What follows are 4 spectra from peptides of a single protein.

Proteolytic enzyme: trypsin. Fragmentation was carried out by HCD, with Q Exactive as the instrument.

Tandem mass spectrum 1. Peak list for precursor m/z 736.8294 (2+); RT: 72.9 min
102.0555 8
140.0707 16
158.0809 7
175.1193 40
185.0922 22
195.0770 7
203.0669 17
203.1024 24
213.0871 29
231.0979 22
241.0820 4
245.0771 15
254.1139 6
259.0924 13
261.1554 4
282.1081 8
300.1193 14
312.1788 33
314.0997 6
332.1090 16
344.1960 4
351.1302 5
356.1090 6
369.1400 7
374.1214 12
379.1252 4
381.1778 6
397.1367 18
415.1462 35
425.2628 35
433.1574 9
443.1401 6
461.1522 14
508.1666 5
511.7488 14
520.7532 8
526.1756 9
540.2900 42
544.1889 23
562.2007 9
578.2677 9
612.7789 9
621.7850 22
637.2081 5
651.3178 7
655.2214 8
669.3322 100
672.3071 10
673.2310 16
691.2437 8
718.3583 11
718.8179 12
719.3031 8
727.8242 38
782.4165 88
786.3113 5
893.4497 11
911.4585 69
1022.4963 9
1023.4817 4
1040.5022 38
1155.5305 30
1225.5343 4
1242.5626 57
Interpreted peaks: 175.1193 = y1+; 312.1788 = y2+; 425.2628 = y3+; 540.2900 = y4+; 669.3322 = y5+; 782.4165 = y6+; 911.4585 = y7+; 1040.5022 = y8+; 520.7532 = y8++; 1155.5305 = y9+; 578.2677 = y9++; 1242.5626 = y10+; 621.7850 = y10++; 672.3071 = y11++; 231.0979 = b2+; 433.1574 = b4+; 562.2007 = b5+; 691.2437 = b6+; 651.3178 = y5-H2O+; 893.4497 = y7-H2O+; 1022.4963 = y8-H2O+; 1023.4817 = y8-NH3+; 511.7488 = y8-H2O++; 1225.5343 = y10-NH3+; 612.7789 = y10-H2O++; 213.0871 = b2-H2O+; 300.1193 = b3-H2O+; 415.1462 = b4-H2O+; 544.1889 = b5-H2O+; 673.2310 = b6-H2O+; 786.3113 = b7-H2O+; 102.0555 = a1+; 203.1024 = a2+; 727.8242 = prec-H2O++; 203.0669 = SD internal; 241.0820 = EE-H2O internal; 245.0771 = DE internal; 259.0924 = EE internal; 314.0997 = SDE-H2O internal; 332.1090 = SDE internal; 356.1090 = DEE-H2O internal; 374.1214 = DEE internal; 461.1522 = SDEE internal
Best match: ETSDEEIEDLHR
How sure: secure

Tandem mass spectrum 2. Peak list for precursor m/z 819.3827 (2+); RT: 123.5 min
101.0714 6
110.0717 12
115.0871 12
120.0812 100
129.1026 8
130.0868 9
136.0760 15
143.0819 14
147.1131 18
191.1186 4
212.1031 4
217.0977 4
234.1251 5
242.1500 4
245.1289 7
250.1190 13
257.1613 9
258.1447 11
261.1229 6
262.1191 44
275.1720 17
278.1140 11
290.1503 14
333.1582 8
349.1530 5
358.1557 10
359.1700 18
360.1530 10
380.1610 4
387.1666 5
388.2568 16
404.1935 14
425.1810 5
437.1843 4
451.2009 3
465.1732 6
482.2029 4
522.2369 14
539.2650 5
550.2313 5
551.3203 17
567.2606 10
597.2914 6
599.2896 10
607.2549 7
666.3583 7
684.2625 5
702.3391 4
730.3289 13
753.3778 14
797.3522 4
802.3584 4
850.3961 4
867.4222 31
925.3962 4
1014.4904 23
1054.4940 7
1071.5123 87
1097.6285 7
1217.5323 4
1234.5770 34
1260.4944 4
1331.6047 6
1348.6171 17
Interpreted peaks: 147.1131 = y1+; 275.1720 = y2+; 388.2568 = y3+; 551.3203 = y4+; 753.3778 = y6+; 867.4222 = y7+; 1014.4904 = y8+; 1071.5123 = y9+; 1234.5770 = y10+; 1348.6171 = y11+; 143.0819 = b2+; 290.1503 = b3+; 404.1935 = b4+; 567.2606 = b5+; 129.1026 = y1-H2O+; 130.0868 = y1-NH3+; 257.1613 = y2-H2O+; 258.1447 = y2-NH3+; 850.3961 = y7-NH3+; 1054.4940 = y9-NH3+; 1331.6047 = y11-NH3+; 387.1666 = b4-NH3+; 550.2313 = b5-NH3+; 607.2549 = b6-NH3+; 115.0871 = a2+; 539.2650 = a5+; 234.1251 = FN-CO internal; 242.1500 = LQ internal; 250.1190 = NY-CO internal; 262.1191 = FN internal; 278.1140 = NY internal; 333.1582 = AFN internal; 349.1530 = FNS internal; 425.1810 = FNY internal; 482.2029 = FNYG internal; 101.0714 = immonium Q; 120.0812 = immonium F; 136.0760 = immonium Y
Best match: AAFNYGFNSDYLQK
How sure: secure

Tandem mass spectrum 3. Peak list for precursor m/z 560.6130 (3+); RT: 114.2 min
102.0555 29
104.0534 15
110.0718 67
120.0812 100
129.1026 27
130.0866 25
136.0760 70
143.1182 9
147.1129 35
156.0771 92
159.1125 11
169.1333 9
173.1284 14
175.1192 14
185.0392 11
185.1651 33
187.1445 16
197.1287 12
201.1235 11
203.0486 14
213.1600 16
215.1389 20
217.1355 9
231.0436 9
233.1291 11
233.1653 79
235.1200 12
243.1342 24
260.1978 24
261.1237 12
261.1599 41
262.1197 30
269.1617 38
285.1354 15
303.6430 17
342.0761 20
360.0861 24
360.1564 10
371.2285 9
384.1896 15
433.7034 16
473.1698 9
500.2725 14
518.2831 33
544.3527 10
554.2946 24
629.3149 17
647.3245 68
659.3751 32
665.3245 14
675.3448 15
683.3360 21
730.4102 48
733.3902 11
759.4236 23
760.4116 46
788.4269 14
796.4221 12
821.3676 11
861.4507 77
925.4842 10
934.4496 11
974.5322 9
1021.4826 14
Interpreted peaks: 156.0771 = y1+; 269.1617 = y2+; 384.1896 = y3+; 554.2946 = y5+; 683.3360 = y6+; 796.4221 = y7+; 261.1237 = b2+; 665.3245 = y6-H2O+; 433.7034 = b7-H2O++; 233.1291 = a2+; 102.0555 = immonium E; 110.0718 = immonium H; 120.0812 = immonium F; 136.0760 = immonium Y
Best match: YPHFHTTIEGIDIH
How sure: secure

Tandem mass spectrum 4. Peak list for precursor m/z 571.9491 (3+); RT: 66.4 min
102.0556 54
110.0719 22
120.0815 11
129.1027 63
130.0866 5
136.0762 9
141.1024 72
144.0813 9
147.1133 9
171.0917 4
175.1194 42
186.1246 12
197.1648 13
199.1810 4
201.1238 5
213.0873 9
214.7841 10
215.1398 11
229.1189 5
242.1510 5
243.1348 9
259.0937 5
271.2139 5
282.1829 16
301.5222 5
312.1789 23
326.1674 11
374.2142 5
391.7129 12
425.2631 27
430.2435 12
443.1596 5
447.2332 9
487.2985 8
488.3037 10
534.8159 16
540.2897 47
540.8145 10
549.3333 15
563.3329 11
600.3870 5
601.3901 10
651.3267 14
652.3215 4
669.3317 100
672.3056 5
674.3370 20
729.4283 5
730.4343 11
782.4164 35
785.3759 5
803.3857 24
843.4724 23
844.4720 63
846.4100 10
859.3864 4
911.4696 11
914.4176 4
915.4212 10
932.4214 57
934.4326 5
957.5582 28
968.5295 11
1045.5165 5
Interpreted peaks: 175.1194 = y1+; 312.1789 = y2+; 425.2631 = y3+; 540.2897 = y4+; 669.3317 = y5+; 782.4164 = y6+; 391.7129 = y6++; 911.4696 = y7+; 672.3056 = y11++; 674.3370 = b6+; 803.3857 = b7+; 932.4214 = b8+; 1045.5165 = b9+; 651.3267 = y5-H2O+; 326.1674 = y5-H2O++; 447.2332 = y7-H2O++; 785.3759 = b7-H2O+; 914.4176 = b8-H2O+; 201.1238 = DL-CO internal; 215.1398 = IE-CO internal; 229.1189 = DL internal; 243.1348 = IE internal; 259.0937 = EE internal; 102.0556 = immonium E; 110.0719 = immonium H
Best match: KIETSDEEIEDLHR
How sure: secure

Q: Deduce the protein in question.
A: Epoxide hydrolase 1 (EPHX1L, E1C7F4, Gallus gallus).

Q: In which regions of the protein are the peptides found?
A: KIETSDEEIEDLHR (80-93), ETSDEEIEDLHR (82-93), AAFNYGFNSDYLQK (107-120), YPHFHTTIEGIDIH (141-154).

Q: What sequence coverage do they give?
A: Coverage = 42/486 residues = 9%.